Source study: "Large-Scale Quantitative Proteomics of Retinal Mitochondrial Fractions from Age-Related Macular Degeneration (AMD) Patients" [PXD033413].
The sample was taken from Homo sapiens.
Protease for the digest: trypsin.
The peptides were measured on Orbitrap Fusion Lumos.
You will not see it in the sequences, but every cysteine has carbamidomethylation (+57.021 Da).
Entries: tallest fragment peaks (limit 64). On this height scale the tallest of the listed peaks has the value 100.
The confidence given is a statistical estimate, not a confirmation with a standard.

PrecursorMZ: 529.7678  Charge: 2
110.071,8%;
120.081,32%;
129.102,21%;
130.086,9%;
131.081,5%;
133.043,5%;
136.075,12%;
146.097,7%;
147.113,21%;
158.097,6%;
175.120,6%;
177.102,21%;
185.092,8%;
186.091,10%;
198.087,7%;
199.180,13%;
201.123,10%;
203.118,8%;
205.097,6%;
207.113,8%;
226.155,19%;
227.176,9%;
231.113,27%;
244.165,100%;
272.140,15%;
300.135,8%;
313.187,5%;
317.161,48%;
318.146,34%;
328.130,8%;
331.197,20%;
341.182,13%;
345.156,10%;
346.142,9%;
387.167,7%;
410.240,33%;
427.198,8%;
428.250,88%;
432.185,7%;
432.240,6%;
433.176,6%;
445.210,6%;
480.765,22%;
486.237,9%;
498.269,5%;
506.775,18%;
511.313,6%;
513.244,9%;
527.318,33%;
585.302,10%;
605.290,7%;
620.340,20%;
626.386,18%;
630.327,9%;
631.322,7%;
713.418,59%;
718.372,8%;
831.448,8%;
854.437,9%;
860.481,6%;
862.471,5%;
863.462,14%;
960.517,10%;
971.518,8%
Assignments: y1 +K 147.113, y5 620.340, y7 +SF 854.437, b2 +GF 205.097, y1-H2O 129.102, y1-NH3 130.086, a2 177.102, immonium F 120.081, immonium Y 136.075
Possible peptides:
  GFSFPVNYK	90%
Mods: none; Formula: C52H71N11O13; Error: -2.1 ppm; Intensity explained: 15%; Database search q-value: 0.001; Measured neutral mass: 1057.521 Da; Residues the ladder does not order: G1-F2, S3-F4, P5-Y8